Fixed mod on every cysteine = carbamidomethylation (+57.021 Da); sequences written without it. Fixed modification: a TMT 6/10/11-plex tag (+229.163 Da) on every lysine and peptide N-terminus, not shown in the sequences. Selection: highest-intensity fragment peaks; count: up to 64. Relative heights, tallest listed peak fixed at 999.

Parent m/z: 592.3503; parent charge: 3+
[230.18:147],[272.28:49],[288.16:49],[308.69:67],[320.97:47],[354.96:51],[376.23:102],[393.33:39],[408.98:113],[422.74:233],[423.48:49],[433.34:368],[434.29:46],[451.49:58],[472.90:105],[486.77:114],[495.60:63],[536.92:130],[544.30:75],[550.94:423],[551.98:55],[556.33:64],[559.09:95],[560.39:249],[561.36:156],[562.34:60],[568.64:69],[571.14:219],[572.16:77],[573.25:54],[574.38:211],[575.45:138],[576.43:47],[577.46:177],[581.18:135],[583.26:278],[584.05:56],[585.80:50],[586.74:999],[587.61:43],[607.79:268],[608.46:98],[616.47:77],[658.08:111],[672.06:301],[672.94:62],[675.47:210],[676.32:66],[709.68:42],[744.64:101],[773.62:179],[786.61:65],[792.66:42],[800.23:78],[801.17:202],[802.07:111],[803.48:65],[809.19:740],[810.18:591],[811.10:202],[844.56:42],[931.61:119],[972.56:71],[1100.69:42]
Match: not identified
Precursor neutral mass: 1774.029 Da

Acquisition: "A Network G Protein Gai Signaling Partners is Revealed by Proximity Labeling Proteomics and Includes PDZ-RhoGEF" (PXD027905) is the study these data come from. Organism of origin: Homo sapiens. Digestion protease: trypsin. Spectra were recorded on Orbitrap Fusion using CID fragmentation. Expect fragment mass errors of up to 0.5 m/z.